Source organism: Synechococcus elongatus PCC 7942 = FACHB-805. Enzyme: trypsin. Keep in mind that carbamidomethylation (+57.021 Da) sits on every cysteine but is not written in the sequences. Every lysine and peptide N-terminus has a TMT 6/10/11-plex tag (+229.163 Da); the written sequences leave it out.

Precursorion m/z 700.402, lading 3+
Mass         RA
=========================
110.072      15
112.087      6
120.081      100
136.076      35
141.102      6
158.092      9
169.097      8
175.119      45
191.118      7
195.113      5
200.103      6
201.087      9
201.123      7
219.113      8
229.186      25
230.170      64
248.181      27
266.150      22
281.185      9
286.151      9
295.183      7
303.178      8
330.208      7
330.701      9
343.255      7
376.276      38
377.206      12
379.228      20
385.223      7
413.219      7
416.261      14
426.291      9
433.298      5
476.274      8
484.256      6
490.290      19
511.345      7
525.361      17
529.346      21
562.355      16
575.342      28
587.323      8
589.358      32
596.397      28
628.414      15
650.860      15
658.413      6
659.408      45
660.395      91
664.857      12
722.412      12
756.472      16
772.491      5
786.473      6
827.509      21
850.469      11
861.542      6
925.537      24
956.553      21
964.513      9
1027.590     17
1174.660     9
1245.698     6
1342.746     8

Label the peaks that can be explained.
[(175.119, "y1 +R"), (303.178, "y2 +Q"), (416.261, "y3 +L"), (529.346, "y4 +L"), (628.414, "y5 +V"), (756.472, "y6 +Q"), (827.509, "y7 +A"), (956.553, "y8 +E"), (1027.590, "y9 +A"), (1174.660, "y10 +F"), (1245.698, "y11 +A"), (1342.746, "y12 +P"), (377.206, "b1 +M[+15.9949]"), (490.290, "b2 +L"), (589.358, "b3 +V"), (660.395, "b4 +A"), (925.537, "b7 +PPA"), (158.092, "y1-NH3"), (286.151, "y2-NH3"), (426.291, "b2-CH4SO"), (525.361, "b3-CH4SO"), (596.397, "b4-CH4SO"), (861.542, "b7-CH4SO"), (141.102, "int(AP-CO)"), (169.097, "int(AP)"), (191.118, "int(AF-CO)"), (195.113, "int(PP)"), (200.103, "int(AQ)"), (201.087, "int(AE)"), (219.113, "int(AF)"), (266.150, "int(APP)"), (413.219, "int(PPAF)"), (484.256, "int(PPAFA)"), (112.087, "imm(R-NH3)"), (120.081, "imm(F)"), (230.170, "whole tag")]

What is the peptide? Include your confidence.
M[+15.9949]LVAPPAFAEAQVLLQR
Reliability: firm, 99%
Could also be: nothing close